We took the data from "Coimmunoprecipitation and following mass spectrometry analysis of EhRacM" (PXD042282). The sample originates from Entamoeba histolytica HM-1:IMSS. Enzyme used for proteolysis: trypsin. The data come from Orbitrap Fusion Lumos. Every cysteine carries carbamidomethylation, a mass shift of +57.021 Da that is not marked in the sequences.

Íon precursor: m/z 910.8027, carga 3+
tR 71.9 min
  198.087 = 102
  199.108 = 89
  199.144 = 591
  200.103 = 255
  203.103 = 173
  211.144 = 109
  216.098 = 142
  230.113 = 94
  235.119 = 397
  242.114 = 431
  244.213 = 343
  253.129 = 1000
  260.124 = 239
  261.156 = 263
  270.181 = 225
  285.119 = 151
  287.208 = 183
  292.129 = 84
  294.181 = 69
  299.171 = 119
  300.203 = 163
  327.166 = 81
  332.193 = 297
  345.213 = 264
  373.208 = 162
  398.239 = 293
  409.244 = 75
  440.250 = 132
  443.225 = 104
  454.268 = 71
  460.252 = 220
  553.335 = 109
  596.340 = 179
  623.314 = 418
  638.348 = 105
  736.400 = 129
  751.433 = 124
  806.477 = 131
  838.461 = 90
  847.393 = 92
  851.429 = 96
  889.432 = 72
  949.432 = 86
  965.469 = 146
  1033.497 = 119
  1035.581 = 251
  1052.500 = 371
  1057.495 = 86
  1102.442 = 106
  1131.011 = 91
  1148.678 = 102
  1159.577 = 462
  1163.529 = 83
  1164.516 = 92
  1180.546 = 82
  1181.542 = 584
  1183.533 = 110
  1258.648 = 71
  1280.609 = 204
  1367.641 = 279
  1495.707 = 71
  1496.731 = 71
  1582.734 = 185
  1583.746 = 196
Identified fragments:
  198.09 int SQ-18
  199.11 int PT
  199.14 b2
  200.10 int AQ
  211.14 int PL
  216.10 int SQ
  230.11 int TQ
  261.16 y2
  270.18 b3
  292.13 int YQ
  299.17 int VAQ
  327.17 int QPT
  332.19 y3
  398.24 b4
  409.24 int PTPL
  440.25 int PLTQ
  443.23 y4-17
  460.25 y4
  553.34 int PLTQI
  596.34 b6
  623.31 y5
  638.35 int PTPLTQ
  736.40 y6
  806.48 b8
  851.43 y7
  965.47 y8
  1035.58 b10
  1052.50 y9
  1163.53 y10-18
  1164.52 y10-17
  1181.54 y10
  1280.61 y11
  1367.64 y12
  1495.71 y13
  1582.73 y14
  1583.75 y14 iso1
Sequence: VVAQPTPLTQISQSVESNDIYQANK
Conf.: high
Modified residues: none
Formula: C118H192N32O42
Intensity explained: 56%
Cleavages seen: 19 of 24
Protein: Filopodin, putative (EHI_080740, C4M9P2)
Order taken from the database: P5-T6, P7-L8, T9-Q10, N24-K25